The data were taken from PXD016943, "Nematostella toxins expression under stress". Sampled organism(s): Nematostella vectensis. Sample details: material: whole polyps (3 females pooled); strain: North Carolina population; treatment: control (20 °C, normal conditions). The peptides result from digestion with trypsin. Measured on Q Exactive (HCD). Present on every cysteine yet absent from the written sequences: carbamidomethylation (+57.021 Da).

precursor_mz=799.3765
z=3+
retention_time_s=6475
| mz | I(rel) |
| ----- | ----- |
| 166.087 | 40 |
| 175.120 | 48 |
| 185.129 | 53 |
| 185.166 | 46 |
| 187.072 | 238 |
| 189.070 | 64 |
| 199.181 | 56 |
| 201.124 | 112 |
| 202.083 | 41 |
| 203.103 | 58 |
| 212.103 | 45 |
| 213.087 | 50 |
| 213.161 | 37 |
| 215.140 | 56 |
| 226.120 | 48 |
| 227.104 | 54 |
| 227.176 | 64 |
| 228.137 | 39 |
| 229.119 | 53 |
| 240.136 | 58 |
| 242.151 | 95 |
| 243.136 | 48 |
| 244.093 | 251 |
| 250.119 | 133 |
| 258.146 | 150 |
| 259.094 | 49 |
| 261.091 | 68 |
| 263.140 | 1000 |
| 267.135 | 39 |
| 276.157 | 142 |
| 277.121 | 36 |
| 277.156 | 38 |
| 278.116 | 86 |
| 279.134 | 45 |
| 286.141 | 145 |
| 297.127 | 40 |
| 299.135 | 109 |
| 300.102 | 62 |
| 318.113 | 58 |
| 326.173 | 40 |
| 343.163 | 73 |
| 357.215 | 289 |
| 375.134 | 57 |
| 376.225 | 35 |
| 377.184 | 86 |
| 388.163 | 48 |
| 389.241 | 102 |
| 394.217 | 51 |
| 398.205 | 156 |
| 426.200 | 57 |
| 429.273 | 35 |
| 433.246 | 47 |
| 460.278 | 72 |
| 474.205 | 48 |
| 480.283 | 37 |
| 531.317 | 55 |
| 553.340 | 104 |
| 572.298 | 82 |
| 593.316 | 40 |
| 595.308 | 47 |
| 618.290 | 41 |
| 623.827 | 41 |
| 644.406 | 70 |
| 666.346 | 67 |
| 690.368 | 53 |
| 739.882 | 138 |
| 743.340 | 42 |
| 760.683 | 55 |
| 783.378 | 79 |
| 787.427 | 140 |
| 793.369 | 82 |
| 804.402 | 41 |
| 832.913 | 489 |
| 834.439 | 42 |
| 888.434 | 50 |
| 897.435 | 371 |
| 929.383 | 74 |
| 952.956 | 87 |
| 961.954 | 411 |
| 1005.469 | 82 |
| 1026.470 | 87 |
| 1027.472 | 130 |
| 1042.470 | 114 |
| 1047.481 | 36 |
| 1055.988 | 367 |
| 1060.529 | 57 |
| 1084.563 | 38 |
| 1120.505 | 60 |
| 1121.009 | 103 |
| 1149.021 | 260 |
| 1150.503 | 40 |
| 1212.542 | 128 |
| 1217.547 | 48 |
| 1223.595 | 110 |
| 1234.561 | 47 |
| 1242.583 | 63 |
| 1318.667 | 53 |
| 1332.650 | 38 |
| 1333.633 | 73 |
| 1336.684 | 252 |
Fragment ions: 244.093 is int(GEG), 258.146 is a3, 276.157 is y2, 286.141 is b3, 300.102 is int(EGM-H2O), 318.113 is int(EGM), 343.163 is b4, 375.134 is int(GEGM), 389.241 is y3, 460.278 is y4, 474.205 is b5, 531.317 is y5, 644.406 is y6, 666.346 is y12++, 739.882 is y13++, 793.369 is p-H2O+++, 804.402 is y14++, 832.913 is y15++, 888.434 is y16-H2O++, 897.435 is y16++, 952.956 is y17-H2O++, 961.954 is y17++, 1027.472 is y18++, 1047.481 is y19-NH3++, 1055.988 is y19++, 1120.505 is y20++, 1121.009 is y20++ iso1, 1149.021 is y21++
Suggested sequence: VGEGMEEGEFSEAREDLAALEK (99%)
Formula: C100H158N26O40S
Theoretical neutral mass: 2395.0849 Da
Precursor error: +9.5 ppm
Intensity explained: 40%
Bonds covered: 15 of 21
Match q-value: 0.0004
Neutral mass: 2395.108 Da
Order not shown by the fragments: S11-D16, E21-K22